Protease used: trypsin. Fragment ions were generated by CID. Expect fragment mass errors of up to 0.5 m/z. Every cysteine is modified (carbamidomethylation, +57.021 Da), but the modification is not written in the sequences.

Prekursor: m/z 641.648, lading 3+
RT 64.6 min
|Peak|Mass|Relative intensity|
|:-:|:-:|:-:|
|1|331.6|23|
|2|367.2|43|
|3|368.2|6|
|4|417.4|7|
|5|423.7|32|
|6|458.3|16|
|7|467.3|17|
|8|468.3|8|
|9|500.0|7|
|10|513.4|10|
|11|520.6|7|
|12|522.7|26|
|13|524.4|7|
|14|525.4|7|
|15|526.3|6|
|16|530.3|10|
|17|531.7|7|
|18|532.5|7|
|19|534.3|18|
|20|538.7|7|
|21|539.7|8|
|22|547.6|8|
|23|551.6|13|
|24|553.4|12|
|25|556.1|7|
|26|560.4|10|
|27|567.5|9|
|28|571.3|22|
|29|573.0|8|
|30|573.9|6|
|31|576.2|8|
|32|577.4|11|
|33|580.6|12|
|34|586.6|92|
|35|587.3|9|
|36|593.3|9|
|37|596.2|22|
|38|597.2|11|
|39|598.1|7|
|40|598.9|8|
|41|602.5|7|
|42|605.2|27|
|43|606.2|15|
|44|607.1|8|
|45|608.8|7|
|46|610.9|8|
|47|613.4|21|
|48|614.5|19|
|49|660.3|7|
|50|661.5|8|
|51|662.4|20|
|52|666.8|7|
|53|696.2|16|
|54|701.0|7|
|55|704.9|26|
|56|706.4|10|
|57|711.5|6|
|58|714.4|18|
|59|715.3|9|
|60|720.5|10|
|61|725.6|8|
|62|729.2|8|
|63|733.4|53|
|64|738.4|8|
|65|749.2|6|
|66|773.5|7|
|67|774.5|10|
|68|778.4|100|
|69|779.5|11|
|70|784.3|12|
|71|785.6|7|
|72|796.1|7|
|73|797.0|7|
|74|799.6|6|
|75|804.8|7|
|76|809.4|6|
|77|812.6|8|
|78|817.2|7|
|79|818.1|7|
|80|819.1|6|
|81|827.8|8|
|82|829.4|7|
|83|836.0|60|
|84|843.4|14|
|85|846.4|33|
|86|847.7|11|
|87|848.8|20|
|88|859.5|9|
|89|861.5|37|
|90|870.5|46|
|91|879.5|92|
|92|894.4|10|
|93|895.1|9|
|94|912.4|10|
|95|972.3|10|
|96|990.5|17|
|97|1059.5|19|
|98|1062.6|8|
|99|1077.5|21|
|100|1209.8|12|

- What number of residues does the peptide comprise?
  17 residues.

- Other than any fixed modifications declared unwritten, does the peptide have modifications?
  Yes, modified as follows: oxidation on M14.

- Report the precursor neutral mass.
  The expression (m/z − 1.00728) × 3 evaluates to 1921.922 Da.

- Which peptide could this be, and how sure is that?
  HISPVQALSEFKAM[+15.9949]DSF
Assignment confidence: firm, 99%

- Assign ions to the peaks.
  b14^2 (778.4), b16^2 (879.5), b15^2 (836.0), b7 (733.4), b16-H2O^2 (870.5), b7^2 (367.2), y7 (861.5), b8 (846.4), b8^2 (423.7), b13^2 (704.9), y9 (1077.5), b6 (662.4), y9-H2O (1059.5), b5 (534.3), y6 (714.4), y8 (990.5), b9^2 (467.3), b9-H2O^2 (458.3), y7-H2O (843.4), b11 (1209.8), y6 M+1 (715.3), b10 (1062.6), b4-H2O (417.4)

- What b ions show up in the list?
  b5, b6, b7, b8, b9, b10, b11, b13, b14, b15 and b16.